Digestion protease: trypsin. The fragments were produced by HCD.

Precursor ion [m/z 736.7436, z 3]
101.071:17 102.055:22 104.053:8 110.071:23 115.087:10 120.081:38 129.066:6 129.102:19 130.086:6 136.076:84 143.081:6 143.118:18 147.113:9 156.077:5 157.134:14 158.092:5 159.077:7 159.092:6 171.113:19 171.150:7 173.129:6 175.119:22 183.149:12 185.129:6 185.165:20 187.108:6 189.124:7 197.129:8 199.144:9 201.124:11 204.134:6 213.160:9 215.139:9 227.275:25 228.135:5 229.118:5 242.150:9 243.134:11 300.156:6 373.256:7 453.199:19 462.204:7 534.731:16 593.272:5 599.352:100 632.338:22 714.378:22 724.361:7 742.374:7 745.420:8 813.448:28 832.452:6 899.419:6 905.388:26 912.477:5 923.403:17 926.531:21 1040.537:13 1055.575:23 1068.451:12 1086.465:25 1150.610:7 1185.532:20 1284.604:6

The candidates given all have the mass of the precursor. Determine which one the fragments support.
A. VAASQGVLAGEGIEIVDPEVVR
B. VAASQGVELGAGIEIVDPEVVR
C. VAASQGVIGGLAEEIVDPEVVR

Candidate B.

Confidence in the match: 90%
Peak identities: 101.071 imm. Q, 102.055 imm. E, 143.118 a2, 158.092 y1-NH3, 171.113 b2, 175.119 y1, 242.150 b3, 300.156 internal ELG, 373.256 y3, 599.352 y5, 714.378 y6, 724.361 b8-H2O, 742.374 b8, 813.448 y7, 912.477 b10, 926.531 y8, 1040.537 b12, 1055.575 y9